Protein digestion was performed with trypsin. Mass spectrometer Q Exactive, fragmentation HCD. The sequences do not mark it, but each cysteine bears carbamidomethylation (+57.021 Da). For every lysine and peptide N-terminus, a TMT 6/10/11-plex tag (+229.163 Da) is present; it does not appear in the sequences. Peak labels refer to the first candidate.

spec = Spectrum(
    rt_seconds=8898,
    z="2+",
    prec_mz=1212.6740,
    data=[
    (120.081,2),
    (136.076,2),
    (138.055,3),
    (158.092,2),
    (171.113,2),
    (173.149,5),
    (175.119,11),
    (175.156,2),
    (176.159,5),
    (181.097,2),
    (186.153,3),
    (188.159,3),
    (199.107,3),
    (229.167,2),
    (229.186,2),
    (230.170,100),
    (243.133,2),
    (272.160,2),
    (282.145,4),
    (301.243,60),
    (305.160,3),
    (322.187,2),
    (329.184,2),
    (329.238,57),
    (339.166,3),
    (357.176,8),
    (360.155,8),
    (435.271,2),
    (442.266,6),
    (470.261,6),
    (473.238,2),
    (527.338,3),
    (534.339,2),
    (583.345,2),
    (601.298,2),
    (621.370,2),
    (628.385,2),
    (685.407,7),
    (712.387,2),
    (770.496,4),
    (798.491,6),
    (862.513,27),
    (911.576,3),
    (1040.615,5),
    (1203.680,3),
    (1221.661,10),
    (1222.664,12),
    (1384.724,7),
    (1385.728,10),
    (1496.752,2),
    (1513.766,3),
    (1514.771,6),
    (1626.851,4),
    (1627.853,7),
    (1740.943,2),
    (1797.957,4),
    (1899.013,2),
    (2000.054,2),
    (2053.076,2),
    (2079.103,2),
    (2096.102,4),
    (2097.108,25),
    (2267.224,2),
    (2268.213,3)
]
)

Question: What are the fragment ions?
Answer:
120.081	imm(F)
136.076	imm(Y)
158.092	y1-NH3
171.113	int(GI)
175.119	y1
181.097	int(PT-H2O)
199.107	int(PT)
230.170	whole tag
243.133	int(IE)
272.160	int(TGI)
301.243	a1
305.160	y2-NH3
322.187	y2
329.184	int(LQS)
329.238	b1
357.176	int(DLQ)
360.155	int(PFD)
435.271	y3
470.261	int(PTTGI)
473.238	int(PFDL)
527.338	b3
534.339	y4
583.345	int(PTTGII)
601.298	int(PFDLQ)
621.370	y5
628.385	b4
685.407	b5
770.496	a6
798.491	b6
862.513	y7
911.576	b7
1040.615	b8
1203.680	b9
1221.661	y10
1222.664	y10 M+1
1384.724	y11
1385.728	y11 M+1
1496.752	y12-NH3
1513.766	y12
1626.851	y13
1627.853	y13 M+1
2096.102	y18

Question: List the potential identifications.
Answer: VPTTGIIEYPFDLQSVIFR
Reliability: 0.99

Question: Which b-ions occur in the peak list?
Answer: b1, b3, b4, b5, b6, b7, b8 and b9.